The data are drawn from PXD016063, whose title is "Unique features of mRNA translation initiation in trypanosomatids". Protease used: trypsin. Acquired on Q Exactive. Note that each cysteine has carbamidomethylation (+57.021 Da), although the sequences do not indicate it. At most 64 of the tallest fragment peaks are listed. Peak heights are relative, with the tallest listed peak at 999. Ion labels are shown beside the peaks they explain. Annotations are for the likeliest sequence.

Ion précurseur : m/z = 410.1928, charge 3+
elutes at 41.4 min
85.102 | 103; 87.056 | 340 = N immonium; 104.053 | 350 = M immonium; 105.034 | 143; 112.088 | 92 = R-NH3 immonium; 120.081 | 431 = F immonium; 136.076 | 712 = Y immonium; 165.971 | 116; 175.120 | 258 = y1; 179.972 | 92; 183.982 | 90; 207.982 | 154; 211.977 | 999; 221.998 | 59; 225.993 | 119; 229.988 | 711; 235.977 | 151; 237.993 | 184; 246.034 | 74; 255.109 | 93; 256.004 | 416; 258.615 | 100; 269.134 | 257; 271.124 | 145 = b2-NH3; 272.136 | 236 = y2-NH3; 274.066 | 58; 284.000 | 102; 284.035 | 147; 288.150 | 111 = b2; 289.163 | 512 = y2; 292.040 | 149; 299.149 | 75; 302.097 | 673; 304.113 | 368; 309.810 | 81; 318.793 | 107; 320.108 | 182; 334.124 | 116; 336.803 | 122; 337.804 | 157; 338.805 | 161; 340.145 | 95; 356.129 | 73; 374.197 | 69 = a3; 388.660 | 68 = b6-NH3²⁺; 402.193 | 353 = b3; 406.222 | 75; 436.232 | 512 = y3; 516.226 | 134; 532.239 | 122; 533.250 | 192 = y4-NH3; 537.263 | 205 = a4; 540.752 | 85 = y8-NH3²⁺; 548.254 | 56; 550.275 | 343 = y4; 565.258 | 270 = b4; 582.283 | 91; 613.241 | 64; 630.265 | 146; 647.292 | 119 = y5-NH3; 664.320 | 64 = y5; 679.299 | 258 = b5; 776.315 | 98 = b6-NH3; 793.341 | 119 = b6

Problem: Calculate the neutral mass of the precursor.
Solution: By the relation M = (m/z − 1.00728) × 3, M is 1227.557 Da.

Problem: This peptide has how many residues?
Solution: Number of residues: 9.

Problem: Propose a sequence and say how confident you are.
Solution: MRNYNNFNR, probability 0.99

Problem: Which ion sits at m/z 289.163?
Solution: m/z: 289.163 | Ion: y2 | Description: the last 2 residues (NR), charge 1+